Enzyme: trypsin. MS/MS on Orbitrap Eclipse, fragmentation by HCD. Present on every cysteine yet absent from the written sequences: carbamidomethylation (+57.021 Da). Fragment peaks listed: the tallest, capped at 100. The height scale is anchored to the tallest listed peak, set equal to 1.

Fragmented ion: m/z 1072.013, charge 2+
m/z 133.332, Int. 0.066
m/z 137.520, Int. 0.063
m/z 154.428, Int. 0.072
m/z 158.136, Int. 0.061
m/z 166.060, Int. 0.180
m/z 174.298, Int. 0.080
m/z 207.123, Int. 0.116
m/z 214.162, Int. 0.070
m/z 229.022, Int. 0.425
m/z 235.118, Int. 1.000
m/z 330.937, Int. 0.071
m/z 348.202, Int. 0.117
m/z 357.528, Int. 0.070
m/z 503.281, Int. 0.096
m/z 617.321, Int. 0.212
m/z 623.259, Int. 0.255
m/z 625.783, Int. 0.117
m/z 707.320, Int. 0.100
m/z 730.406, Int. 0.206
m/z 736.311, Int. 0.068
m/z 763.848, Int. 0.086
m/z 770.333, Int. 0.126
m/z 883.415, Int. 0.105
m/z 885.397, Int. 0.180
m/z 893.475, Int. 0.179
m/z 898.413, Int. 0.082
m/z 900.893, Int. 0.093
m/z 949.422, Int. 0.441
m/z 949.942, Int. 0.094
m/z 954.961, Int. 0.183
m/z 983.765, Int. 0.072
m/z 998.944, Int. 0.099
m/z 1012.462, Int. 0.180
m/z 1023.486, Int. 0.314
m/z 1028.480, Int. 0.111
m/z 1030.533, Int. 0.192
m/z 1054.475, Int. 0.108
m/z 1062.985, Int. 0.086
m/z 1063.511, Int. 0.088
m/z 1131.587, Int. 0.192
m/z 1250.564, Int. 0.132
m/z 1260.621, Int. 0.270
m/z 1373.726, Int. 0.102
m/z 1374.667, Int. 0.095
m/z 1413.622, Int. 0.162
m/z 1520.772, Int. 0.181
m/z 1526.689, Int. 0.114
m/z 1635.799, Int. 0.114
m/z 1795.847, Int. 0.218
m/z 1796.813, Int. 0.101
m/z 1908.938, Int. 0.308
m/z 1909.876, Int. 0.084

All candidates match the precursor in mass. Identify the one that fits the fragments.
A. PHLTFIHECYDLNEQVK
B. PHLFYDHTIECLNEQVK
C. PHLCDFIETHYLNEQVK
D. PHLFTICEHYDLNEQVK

Answer: C
Tally of matched b and y ions: 16 for A, 16 for B, 29 for C and 16 for D.

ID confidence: confident
Fragment matches: 207.123 = a2 | 235.118 = b2 | 348.202 = b3 | 503.281 = y4 | 617.321 = y5 | 623.259 = b5 | 625.783 = b10++ | 707.320 = b11++ | 730.406 = y6 | 763.848 = b12++ | 770.333 = b6 | 883.415 = b7 | 885.397 = b14++ | 893.475 = y7 | 898.413 = y14++ | 949.422 = b15++ | 954.961 = y15++ | 1012.462 = b8 | 1023.486 = y16++ | 1030.533 = y8 | 1063.511 = prec-NH3++ | 1131.587 = y9 | 1250.564 = b10 | 1260.621 = y10 | 1373.726 = y11 | 1413.622 = b11 | 1520.772 = y12 | 1526.689 = b12 | 1635.799 = y13 | 1795.847 = y14 | 1908.938 = y15